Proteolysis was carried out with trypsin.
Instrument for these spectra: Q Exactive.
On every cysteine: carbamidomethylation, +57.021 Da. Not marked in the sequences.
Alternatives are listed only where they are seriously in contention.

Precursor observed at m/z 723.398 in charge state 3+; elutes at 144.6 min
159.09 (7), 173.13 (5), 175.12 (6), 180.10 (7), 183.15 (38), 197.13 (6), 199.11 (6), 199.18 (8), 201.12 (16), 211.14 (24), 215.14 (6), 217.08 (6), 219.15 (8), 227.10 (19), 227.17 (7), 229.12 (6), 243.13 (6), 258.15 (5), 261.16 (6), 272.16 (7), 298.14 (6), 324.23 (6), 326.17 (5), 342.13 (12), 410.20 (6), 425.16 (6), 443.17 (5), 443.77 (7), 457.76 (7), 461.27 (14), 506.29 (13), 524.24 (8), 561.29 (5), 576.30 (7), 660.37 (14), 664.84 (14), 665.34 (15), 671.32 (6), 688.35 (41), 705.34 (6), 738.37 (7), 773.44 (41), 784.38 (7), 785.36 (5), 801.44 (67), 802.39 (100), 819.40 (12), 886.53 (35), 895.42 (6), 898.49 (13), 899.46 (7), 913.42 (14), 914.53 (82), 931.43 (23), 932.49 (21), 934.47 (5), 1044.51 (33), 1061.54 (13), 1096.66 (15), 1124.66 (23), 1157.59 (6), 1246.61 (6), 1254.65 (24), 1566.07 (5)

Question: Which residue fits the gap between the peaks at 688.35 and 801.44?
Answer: The difference is 113.09, which corresponds to leucine or isoleucine (L/I), residue mass 113.08.

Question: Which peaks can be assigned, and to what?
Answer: y2 +NK (261.16), y4 +TV (461.27), y5 +D (576.30), y6 +E (705.34), y7 +P (802.39), y8 +E (931.43), y9 +L (1044.51), y10 +I (1157.59), y11 +P (1254.65), b2 +TR (258.15), b5 +WPF (688.35), b6 +I (801.44), b7 +L (914.53), b7^2 (457.76), b8^2 +P (506.29), b9 +I (1124.66), y7-H2O (784.38), y7-NH3 (785.36), y8-H2O (913.42), b5-NH3 (671.32), a6 (773.44), a7 (886.53), a9 (1096.66), internal TV-CO (173.13), internal LP-CO (183.15), internal EP-CO (199.11), internal IL-CO (199.18), internal TV (201.12), internal LP (211.14), internal LE-CO (215.14), internal DT (217.08), internal EP (227.10), internal IL (227.17), internal LE (243.13), internal ILP (324.23), internal PED (342.13), internal PEDT (443.17), imm W (159.09)

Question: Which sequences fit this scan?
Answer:
1. TRWPFILPILEPEDTVNK | 0.99

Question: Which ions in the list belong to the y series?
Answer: y2, y4, y5, y6, y7, y8, y9, y10 and y11.

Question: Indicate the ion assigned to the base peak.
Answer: The identity of the m/z 802.39 peak is y7: the last 7 residues (PEDTVNK), charge 1+.